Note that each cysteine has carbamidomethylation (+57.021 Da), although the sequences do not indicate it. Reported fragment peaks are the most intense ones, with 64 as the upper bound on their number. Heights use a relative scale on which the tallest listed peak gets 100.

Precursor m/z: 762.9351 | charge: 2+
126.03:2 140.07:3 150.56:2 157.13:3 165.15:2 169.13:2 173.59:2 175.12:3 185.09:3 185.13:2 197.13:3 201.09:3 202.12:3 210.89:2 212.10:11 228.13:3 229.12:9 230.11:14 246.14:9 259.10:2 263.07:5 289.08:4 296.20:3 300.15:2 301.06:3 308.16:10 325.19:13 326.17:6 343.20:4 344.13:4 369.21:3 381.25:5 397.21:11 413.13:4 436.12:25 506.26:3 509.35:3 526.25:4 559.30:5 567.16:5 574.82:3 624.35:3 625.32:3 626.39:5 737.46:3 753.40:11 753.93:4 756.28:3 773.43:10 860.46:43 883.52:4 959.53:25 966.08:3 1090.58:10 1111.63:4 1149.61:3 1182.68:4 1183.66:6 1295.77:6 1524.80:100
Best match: QTLAEVEKPVALNI
ID confidence: fairly high, 90%
Molecular formula: C68H117N17O22; Monoisotopic mass: 1523.8559 Da; Precursor error: -0.2 ppm; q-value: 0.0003; Precursor neutral mass: 1523.856 Da
Peak labels:
126.03 2 ?
140.07 3 ?
150.56 2 ?
157.13 3 ?
165.15 2 ?
169.13 2 ?
173.59 2 ?
175.12 3 ?
185.09 3 ?
185.13 2 ?
197.13 3 ?
201.09 3 ?
202.12 3 a2
210.89 2 ?
212.10 11 b2-H2O
228.13 3 y2-H2O
229.12 9 y2-NH3
230.11 14 b2
246.14 9 y2
259.10 2 ?
263.07 5 ?
289.08 4 ?
296.20 3 ?
300.15 2 internal AEV
301.06 3 ?
308.16 10 ?
325.19 13 b3-H2O
326.17 6 b3-NH3
343.20 4 b3
344.13 4 ?
369.21 3 ?
381.25 5 internal PVAL
397.21 11 b4-NH3
413.13 4 ?
436.12 25 ?
506.26 3 ?
509.35 3 ?
526.25 4 b5-NH3
559.30 5 ?
567.16 5 ?
574.82 3 b11-H2O++
624.35 3 ?
625.32 3 b6-NH3
626.39 5 y6
737.46 3 y7-NH3
753.40 11 ?
753.93 4 prec-H2O++
756.28 3 ?
773.43 10 ?
860.46 43 ?
883.52 4 y8
959.53 25 ?
966.08 3 ?
1090.58 10 ?
1111.63 4 y10
1149.61 3 b11-NH3
1182.68 4 y11
1183.66 6 ?
1295.77 6 y12
1524.80 100 ?

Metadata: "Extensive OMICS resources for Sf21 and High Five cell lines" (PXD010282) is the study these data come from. Organisms in this study: Spodoptera frugiperda and Trichoplusia ni. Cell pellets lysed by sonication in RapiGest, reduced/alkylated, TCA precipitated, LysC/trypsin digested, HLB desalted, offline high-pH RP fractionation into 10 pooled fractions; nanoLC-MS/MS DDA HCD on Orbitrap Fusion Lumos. Digested with trypsin. Where isotope peaks gave a fragment's charge, it was converted to its singly charged m/z.